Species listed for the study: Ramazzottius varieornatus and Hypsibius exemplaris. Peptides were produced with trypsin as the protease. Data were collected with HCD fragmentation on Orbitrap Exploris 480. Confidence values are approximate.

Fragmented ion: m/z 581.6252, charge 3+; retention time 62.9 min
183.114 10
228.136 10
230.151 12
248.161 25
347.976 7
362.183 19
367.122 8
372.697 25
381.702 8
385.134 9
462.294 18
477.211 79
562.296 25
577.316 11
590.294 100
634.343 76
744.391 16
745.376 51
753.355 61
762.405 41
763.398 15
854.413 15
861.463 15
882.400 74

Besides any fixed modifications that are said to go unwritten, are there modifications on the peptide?
Yes, the peptide has cyclisation to pyroglutamate on the N-terminus.

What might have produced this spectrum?
[-17.0265]-QIHDIYEVQGDTLTK
Estimated confidence: high

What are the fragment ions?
[(228.136, "internal VQ"), (230.151, "y2-H2O"), (248.161, "y2"), (362.183, "b3"), (372.697, "y7-H2O 2+"), (381.702, "y7 2+"), (462.294, "y4"), (477.211, "b4"), (562.296, "a5"), (577.316, "y5"), (590.294, "b5"), (634.343, "y6"), (744.391, "y7-H2O"), (745.376, "y7-NH3"), (753.355, "b6"), (762.405, "y7"), (861.463, "y8"), (882.400, "b7")]

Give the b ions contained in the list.
b3, b4, b5, b6 and b7.

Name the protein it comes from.
Secretory-abundant heat soluble protein 53582 (SAHS 53582, P0CU40, Hypsibius exemplaris), residues 128 to 142.

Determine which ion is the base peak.
m/z 590.294, ion b5, the first 5 residues (QIHDI), charge 1+.

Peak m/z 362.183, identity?
The peak at m/z 362.183 comes from b3, that is, the first 3 residues (QIH), charge 1+.